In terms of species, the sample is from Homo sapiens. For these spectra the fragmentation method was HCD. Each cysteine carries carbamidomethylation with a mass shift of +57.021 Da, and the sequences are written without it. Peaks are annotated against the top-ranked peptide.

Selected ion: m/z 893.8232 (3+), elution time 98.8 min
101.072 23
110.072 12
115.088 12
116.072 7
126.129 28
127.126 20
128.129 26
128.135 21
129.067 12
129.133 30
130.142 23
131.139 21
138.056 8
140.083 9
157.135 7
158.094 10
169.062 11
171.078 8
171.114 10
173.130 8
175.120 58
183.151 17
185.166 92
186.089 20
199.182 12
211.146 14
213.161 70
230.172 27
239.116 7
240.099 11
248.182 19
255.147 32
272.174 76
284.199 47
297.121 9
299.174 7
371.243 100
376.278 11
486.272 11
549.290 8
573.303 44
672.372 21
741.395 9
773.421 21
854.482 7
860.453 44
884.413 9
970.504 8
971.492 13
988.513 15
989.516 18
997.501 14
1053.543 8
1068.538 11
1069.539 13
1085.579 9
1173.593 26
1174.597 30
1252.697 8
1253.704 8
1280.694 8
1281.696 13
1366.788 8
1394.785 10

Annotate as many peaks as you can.
imm. Q 101.072
y1-NH3 158.094
VA internal 171.114
y1 175.120
PL-CO internal 183.151
a2 185.166
GQ internal 186.089
PL internal 211.146
b2 213.161
y2-NH3 255.147
y2 272.174
b3 284.199
IGQ internal 299.174
y3 371.243
y4 486.272
y5 573.303
y6 672.372
y7 773.421
b8 854.482
y8 860.453
y9-H2O 970.504
y9-NH3 971.492
y9 988.513
y9 13C 989.516
y11 1173.593
y11 13C 1174.597
a12 1252.697
a12 13C 1253.704
b12 1280.694

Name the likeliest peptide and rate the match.
IVALN[Deamidated]GREESPLLIGQQSTVSDVPR
Probability correct: 0.99
Other candidates: none

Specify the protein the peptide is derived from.
Fibronectin (FN1, P02751), residues 1519 to 1543.

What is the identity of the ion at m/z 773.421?
You are looking at y7 at m/z 773.421, which corresponds to the last 7 residues (TVSDVPR), charge 1+.

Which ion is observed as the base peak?
At m/z 371.243 the ion is y3, which denotes the last 3 residues (VPR), charge 1+.

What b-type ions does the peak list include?
b2, b3, b8 and b12.